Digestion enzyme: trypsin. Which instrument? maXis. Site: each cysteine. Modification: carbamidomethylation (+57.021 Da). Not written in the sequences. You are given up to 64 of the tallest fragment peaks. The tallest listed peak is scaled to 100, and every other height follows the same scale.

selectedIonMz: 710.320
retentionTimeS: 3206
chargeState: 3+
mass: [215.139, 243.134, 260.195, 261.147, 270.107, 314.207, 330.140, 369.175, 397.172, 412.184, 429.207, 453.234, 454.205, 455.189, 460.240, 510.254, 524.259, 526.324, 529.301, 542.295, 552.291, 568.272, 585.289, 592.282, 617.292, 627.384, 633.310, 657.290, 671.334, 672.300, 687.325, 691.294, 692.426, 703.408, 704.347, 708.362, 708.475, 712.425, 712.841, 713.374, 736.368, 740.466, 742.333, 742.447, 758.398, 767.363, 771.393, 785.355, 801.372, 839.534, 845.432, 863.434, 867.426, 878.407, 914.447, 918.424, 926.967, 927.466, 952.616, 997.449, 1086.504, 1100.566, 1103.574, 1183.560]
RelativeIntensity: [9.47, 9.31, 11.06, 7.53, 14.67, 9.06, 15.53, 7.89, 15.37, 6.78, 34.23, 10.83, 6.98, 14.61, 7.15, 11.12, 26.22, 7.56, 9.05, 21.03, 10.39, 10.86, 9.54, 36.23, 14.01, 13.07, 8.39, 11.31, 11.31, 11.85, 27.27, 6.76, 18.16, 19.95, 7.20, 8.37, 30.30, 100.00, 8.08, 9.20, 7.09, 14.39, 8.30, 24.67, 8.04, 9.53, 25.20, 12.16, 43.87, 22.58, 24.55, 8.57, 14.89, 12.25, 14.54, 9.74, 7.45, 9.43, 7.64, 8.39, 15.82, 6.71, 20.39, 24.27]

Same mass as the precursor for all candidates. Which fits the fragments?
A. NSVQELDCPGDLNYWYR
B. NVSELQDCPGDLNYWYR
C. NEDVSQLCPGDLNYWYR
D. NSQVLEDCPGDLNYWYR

Pick D, NSQVLEDCPGDLNYWYR. Count the b and y ions that match: 10 for A, 9 for B, 8 for C and 12 for D.

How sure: 0.99
Assigned peaks:
524.259	y3
687.325	y4
801.372	y5
914.447	y6
1086.504	y8
1183.560	y9
592.282	y9(2+)
672.300	y10(2+)
330.140	b3
429.207	b4
542.295	b5
671.334	b6
412.184	b4-NH3
270.107	internal-PGD